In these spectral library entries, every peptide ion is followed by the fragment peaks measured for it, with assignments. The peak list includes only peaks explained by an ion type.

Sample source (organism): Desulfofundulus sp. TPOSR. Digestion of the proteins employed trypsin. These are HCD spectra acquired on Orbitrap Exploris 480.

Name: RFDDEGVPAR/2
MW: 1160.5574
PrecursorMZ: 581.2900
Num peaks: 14
120.081 16 imm(F)
157.109 18 y1-H2O+
158.094 8 y1-NH3+
175.120 53 y1+
326.185 31 y3-NH3+
419.204 19 b3+
499.300 20 y5+
534.231 37 b4+
572.777 100 p-NH3++
628.342 46 y6+
743.369 24 y7+
791.367 21 a7+
819.367 30 b7+
987.454 18 b9+
Certainty: 99%

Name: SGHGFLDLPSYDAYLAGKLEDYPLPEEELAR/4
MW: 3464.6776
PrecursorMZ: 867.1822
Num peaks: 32
120.081 41 imm(F)
136.076 44 imm(Y)
175.121 4 y1+
422.216 43 y7++
463.186 8 internal-PSYD
527.286 5 y9++
599.296 4 b6+
617.334 11 y5+
645.297 6 b12++
680.816 5 b13++
714.332 11 b7+
746.377 6 y6+
762.354 5 b14++
809.402 4 b8-H2O+
827.411 30 b8+
843.425 100 y7+
862.918 4 p-NH3++++
879.954 5 y15++
915.471 6 y16++
915.975 9 y16++ iso1
956.522 6 y8+
972.007 5 y17++
1053.558 27 y9+
1125.553 22 b21++
1146.571 4 y20++
1174.566 4 b11+
1198.577 4 b22-NH3++
1207.067 11 b22++
1219.594 13 y21-NH3++
1360.633 5 b13+
1523.685 6 b14+
1637.761 5 b30-NH3++
Certainty: 99%

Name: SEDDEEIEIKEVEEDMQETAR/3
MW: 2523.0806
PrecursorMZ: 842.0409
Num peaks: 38
189.088 88 a2+
217.083 77 b2+
231.062 11 internal-DD
243.136 12 internal-EI
332.112 21 b3+
347.207 20 y3+
360.107 12 internal-EDD
447.140 16 b4+
476.251 33 y4+
558.166 17 b5-H2O+
576.181 16 b5+
604.311 37 y5+
687.217 11 b6-H2O+
705.228 21 b6+
732.841 45 y12++
735.350 45 y6+
789.381 16 y13++
789.881 20 y13++ iso1
844.903 26 y14-H2O++
845.393 14 y14-NH3++
850.384 34 y7+
853.904 25 y14++
910.446 40 y15++
947.369 12 b8+
974.964 32 y16++
979.412 42 y8+
1030.495 15 y17-H2O++
1030.984 10 y17-NH3++
1039.487 25 y17++
1097.013 23 y18++
1108.461 80 y9+
1145.526 11 y19-H2O++
1146.006 25 y19-NH3++
1154.521 100 y19++
1207.549 37 y10+
1317.587 14 b11+
1336.571 47 y11+
1464.679 24 y12+
Certainty: 99%